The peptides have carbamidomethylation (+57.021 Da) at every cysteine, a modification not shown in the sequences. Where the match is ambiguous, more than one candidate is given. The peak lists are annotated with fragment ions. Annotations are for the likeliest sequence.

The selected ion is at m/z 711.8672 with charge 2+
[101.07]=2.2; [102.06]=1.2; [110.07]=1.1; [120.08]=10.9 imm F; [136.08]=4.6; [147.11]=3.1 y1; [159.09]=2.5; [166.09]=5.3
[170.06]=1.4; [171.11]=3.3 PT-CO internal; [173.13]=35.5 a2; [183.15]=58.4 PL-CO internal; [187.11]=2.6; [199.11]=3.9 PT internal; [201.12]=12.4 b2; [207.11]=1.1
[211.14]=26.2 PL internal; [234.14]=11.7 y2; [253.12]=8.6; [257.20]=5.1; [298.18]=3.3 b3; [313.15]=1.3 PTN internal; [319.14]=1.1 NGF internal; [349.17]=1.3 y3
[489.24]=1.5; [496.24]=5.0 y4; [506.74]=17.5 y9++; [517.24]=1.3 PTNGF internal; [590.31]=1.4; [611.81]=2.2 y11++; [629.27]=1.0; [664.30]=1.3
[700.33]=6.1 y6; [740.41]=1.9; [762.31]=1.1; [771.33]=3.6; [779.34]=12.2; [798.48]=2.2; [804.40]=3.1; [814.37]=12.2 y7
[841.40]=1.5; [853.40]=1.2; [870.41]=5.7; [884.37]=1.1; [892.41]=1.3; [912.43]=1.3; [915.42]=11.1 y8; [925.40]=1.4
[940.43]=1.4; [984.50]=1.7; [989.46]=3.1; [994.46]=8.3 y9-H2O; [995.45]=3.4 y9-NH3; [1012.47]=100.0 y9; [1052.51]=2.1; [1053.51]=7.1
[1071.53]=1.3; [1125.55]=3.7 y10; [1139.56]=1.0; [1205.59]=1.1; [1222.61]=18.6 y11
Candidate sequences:
1) TVPLPTNGFFDSK [very high, 99%]
Chemical formula: C66H99N15O20; Bonds covered: 10 of 12; From protein: PRO45 (pro45, A0A8S8ZNA2); Protein positions: 238-250; Protein's organism: Sordaria macrospora; Order not fixed by the main ion series: T1-V2, G8-F9

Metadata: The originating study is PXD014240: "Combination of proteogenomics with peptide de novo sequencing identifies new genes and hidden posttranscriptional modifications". The origin of the sample is Sordaria macrospora. Digestion: trypsin.